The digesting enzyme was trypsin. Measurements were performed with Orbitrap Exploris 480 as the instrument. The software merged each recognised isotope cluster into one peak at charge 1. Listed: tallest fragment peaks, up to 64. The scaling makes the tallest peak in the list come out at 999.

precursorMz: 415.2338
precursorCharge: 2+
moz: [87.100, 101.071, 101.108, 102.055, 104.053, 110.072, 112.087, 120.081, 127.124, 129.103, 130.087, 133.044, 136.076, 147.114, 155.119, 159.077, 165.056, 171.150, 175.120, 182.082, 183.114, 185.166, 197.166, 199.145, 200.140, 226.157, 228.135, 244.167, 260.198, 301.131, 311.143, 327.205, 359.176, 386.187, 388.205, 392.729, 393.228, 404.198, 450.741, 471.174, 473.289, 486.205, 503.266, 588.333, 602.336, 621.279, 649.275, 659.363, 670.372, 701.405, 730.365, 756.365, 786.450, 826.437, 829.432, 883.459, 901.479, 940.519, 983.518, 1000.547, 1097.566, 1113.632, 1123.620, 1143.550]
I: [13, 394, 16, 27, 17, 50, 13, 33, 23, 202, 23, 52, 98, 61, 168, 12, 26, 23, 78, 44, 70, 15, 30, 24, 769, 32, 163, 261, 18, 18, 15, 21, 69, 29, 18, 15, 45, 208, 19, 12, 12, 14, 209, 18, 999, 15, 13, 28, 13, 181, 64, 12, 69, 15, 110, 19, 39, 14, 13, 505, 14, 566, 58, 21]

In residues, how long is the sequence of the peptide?
Number of residues: 7.

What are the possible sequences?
{"(cam)-AVVVC(cam)PK": "85%", "other": "15%"}

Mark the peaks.
101.071 a1
101.108 K immonium
129.103 y1-18
130.087 y1-17
133.044 C(cam) immonium
147.114 y1
171.150 internal VV-28
199.145 internal VV
200.140 a2
226.157 y2-18
228.135 b2
244.167 y2
327.205 b3
359.176 internal VVC(cam)
386.187 y3-18
404.198 y3
503.266 y4
602.336 y5
701.405 y6

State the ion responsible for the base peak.
The signal at m/z 602.336 corresponds to y5, namely the last 5 residues (VVCPK), charge 1+.

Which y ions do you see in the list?
y1, y2, y3, y4, y5 and y6.

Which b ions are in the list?
b2 and b3.